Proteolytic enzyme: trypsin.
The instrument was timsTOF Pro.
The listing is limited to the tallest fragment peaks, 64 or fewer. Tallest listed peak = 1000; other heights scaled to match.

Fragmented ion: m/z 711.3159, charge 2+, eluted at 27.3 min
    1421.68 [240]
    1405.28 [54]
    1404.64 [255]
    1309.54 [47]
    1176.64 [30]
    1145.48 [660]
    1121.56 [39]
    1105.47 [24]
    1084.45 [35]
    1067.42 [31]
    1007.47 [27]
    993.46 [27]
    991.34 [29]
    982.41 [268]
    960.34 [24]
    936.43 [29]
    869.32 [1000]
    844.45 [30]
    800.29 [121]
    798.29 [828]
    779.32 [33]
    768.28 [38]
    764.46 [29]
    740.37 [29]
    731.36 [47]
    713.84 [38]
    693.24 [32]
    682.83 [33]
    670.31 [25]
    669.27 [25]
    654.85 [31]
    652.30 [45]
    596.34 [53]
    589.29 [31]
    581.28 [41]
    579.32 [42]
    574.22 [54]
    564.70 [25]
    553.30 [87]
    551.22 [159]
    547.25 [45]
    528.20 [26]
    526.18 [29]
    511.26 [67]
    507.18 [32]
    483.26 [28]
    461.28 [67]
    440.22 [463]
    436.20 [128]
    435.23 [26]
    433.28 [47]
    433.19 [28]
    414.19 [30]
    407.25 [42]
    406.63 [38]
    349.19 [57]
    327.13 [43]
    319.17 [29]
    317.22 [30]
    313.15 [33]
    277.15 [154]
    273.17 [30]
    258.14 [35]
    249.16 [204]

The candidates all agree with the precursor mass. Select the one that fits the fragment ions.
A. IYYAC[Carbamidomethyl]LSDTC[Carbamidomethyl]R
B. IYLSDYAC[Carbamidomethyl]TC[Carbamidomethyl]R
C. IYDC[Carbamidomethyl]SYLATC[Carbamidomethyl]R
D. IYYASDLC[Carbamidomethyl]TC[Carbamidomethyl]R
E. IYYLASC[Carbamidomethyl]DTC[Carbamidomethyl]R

E, namely IYYLASC[Carbamidomethyl]DTC[Carbamidomethyl]R. Ion matches (b and y): 7 for A, 3 for B, 3 for C, 6 for D and 9 for E.

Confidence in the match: 0.99
Ion assignments:
869.32	y7+
798.29	y6+
1145.48	y9+
440.22	b3+
982.41	y8+
249.16	a2+
551.22	y4+
277.15	b2+
436.20	y3+
553.30	b4+
511.26	internal YYLA
327.13	internal YY
693.24	y5-H2O+
435.23	internal YLAS